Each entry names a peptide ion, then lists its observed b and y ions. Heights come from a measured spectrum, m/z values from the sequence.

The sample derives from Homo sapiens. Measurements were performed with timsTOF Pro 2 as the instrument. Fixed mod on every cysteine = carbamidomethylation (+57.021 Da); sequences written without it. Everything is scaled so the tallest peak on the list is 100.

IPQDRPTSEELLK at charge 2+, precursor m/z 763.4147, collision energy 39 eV
454.2296 55 b4
1024.5059 51 b9
1072.5997 100 y9
1153.5483 23 b10
1187.6266 42 y10
1266.6324 73 b11
1315.6852 27 y11

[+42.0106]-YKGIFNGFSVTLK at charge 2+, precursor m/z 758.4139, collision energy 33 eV
260.1969 19 y2
334.1761 65 b2
361.2445 26 y3
391.1976 34 b3
460.3130 22 y4
504.2816 100 b4
547.3450 20 y5
651.3501 7 b5
694.4134 19 y6
751.4349 25 y7
765.3930 10 b6
822.4145 14 b7
865.4778 23 y8
969.4829 19 b8
1012.5462 60 y9
1056.5149 11 b9
1125.6302 16 y10
1155.5834 18 b10
1182.6517 80 y11
1256.6310 12 b11

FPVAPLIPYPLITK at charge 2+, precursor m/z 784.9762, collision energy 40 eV
245.1284 8 b2
248.1605 13 y2
344.1969 16 b3
361.2445 11 y3
415.2340 90 b4
474.3286 8 y4
512.2867 18 b5
571.3813 81 y5
625.3708 16 b6
734.4447 15 y6
738.4549 27 b7
831.4975 100 y7
944.5815 24 y8
998.5710 20 b9
1057.6656 13 y9
1154.7184 40 y10
1208.7078 6 b11
1225.7555 25 y11
1321.7919 3 b12
1324.8239 11 y12
1422.8395 13 b13

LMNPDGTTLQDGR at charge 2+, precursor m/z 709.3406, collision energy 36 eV
347.1674 47 y3
359.1747 19 b3
475.2260 100 y4
588.3100 84 y5
628.2759 32 b6
689.3577 66 y6
790.4053 50 y7
847.4268 75 y8
962.4538 30 y9
1059.5065 58 y10
1173.5494 29 y11
1304.5900 28 y12

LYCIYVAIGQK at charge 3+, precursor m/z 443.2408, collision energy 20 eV
332.1928 53 y3
437.1853 43 b3
445.2769 34 y4
516.3140 75 y5
526.2839 56 y9(2+)
550.2694 100 b4
615.3824 62 y6
713.3327 54 b5
778.4457 40 y7
812.4011 44 b6
883.4382 50 b7

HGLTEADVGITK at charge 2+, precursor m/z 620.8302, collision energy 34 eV
248.1605 89 y2
361.2445 54 y3
409.2194 53 b4
418.2660 51 y4
517.3344 36 y5
538.2620 100 b5
609.2991 65 b6
632.3614 36 y6
703.3985 28 y7
724.3260 77 b7
823.3945 46 b8
832.4411 30 y8
880.4159 68 b9
933.4888 58 y9
993.5000 62 b10
1046.5729 29 y10
1094.5476 17 b11
1103.5942 25 y11

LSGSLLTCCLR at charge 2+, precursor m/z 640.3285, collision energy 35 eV
345.1768 100 b4
458.2609 72 b5
608.2643 69 y4
709.3120 55 y5
822.3961 69 y6
935.4801 29 y7
1022.5121 63 y8
1079.5336 55 y9
1166.5657 69 y10

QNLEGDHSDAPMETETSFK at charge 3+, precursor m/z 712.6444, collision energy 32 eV
243.1088 44 b2
356.1928 19 b3
356.6792 19 y6(2+)
381.2133 19 y3
397.6750 32 b7(2+)
482.2609 14 y4
485.2354 17 b4
486.7208 19 y8(2+)
534.2231 21 b10(2+)
535.2471 100 y9(2+)
570.7657 23 y10(2+)
611.3035 16 y5
712.3512 66 y6
712.7910 14 b13(2+)
740.3246 15 y13(2+)
763.3148 17 b14(2+)
794.3428 2 b7
826.3489 36 y15(2+)
827.8361 29 b15(2+)
841.3938 66 y7
878.3600 22 b16(2+)
890.8702 41 y16(2+)
921.8760 16 b17(2+)
947.4122 42 y17(2+)
972.4343 41 y8
995.4102 14 b18(2+)
996.4017 18 b9
1004.4337 17 y18(2+)
1067.4388 18 b10
1069.4871 30 y9
1140.5242 7 y10
1255.5511 5 y11
1295.5321 2 b12
1342.5831 12 y12

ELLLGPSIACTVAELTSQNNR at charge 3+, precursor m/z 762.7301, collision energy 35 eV
243.1339 37 b2
356.2180 34 b3
403.2048 19 y3
469.3021 23 b4
481.2385 25 y8(2+)
516.7571 36 y9(2+)
526.3235 25 b5
531.2634 17 y4
618.2954 55 y5
719.3431 100 y6
823.4924 19 b8
832.4070 18 y15(2+)
832.4272 35 y7
894.5295 25 b9
961.4697 48 y8
965.9862 39 y18(2+)
1022.5282 18 y19(2+)
1032.5068 33 y9
1131.5753 31 y10
1155.6078 30 b11
1392.6536 14 y12
1454.7560 14 b14

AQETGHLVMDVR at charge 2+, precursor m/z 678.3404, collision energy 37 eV
274.1874 100 y2
329.1456 19 b3
389.2143 28 y3
430.1932 18 b4
487.2147 24 b5
520.2548 28 y4
619.3232 77 y5
624.2736 68 b6
732.4073 51 y6
737.3577 63 b7
836.4261 23 b8
869.4662 24 y7
926.4877 28 y8
967.4666 2 b9
1027.5353 49 y9
1082.4935 23 b10
1156.5779 41 y10

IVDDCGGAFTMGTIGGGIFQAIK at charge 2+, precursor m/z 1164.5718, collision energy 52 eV
443.2137 39 b4
459.2926 51 y4
603.2443 76 b5
606.3610 48 y5
660.2657 100 b6
717.2872 40 b7
719.4451 30 y6
776.4665 56 y7
788.3243 87 b8
833.4880 20 y8
890.5095 100 y9
935.3928 43 b9
1003.5935 40 y10
1036.4404 42 b10
1104.6411 44 y11
1161.6626 36 y12
1167.4810 34 b11
1224.5023 30 b12
1292.7031 39 y13
1325.5500 35 b13
1393.7509 27 y14
1540.8192 6 y15
1611.8563 44 y16

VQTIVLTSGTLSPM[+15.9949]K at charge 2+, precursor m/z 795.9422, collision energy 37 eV
228.1343 45 b2
329.1819 47 b3
391.2010 45 y3
478.2330 29 y4
591.3171 100 y5
692.3647 34 y6
842.4982 49 b8
899.5197 41 b9
1000.5673 65 b10

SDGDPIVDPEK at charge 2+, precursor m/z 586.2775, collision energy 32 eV
373.2082 67 y3
375.1147 84 b4
488.2351 55 y4
587.3035 77 y5
700.3876 50 y6
797.4404 96 y7
969.4888 37 y9
1025.4421 63 b10
1084.5157 100 y10

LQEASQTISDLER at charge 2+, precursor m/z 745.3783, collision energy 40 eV
371.1925 39 b3
417.2456 52 y3
442.2296 19 b4
532.2725 25 y4
619.3046 92 y5
657.3203 31 b6
732.3887 100 y6
833.4363 62 y7
871.4520 25 b8
961.4949 27 y8
1048.5270 35 y9
1119.5641 20 y10
1248.6067 18 y11